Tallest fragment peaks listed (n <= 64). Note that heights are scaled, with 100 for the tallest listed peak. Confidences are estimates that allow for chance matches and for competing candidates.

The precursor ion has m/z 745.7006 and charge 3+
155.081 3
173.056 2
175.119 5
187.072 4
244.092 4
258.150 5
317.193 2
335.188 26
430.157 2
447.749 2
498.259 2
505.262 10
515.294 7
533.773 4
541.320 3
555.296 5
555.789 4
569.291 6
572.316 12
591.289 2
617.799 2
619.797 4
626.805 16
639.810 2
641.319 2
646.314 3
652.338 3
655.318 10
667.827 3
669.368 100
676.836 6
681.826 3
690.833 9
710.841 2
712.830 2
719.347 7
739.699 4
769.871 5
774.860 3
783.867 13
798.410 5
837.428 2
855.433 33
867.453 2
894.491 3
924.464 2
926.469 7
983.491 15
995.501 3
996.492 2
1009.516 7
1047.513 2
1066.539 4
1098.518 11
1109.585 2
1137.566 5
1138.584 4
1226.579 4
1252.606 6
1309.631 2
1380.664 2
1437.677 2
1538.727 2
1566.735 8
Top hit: AAGGKRPAGGADGADGAGEPGPTAAR
Confidence: confident, 99%
Formula: C90H147N33O34
Error: +0.5 ppm
Precursor neutral mass: 2234.080 Da
Fragment matches:
ion	m/z
internal-PG	155.081
internal-DG	173.056
y(1)	175.119
internal-AD	187.072
internal-GAD	244.092
y(5)++	258.150
y(3)	317.193
y(7)++	335.188
b(11)++	447.749
b(12)++	505.262
y(5)	515.294
b(13)++	533.773
b(6)	541.320
b(14)++	569.291
y(6)	572.316
b(15)-H2O++	617.799
b(15)++	626.805
b(16)-H2O++	646.314
y(7)-NH3	652.338
b(16)++	655.318
y(7)	669.368
b(17)-H2O++	681.826
b(17)++	690.833
b(18)++	719.347
prec-H2O+++	739.699
b(19)-H2O++	774.860
b(19)++	783.867
y(8)	798.410
y(9)-H2O	837.428
y(9)	855.433
b(11)	894.491
y(10)	926.469
y(11)	983.491
b(12)	1009.516
b(13)	1066.539
y(12)	1098.518
a(14)	1109.585
b(14)	1137.566
y(14)	1226.579
b(15)	1252.606
b(16)	1309.631
b(17)	1380.664
b(18)	1437.677
a(19)	1538.727
b(19)	1566.735

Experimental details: Sample organism: Frankia alni ACN14a. The sample: strain: ACN14a. Enzyme used for proteolysis: trypsin. Mass spectrometer: Q Exactive.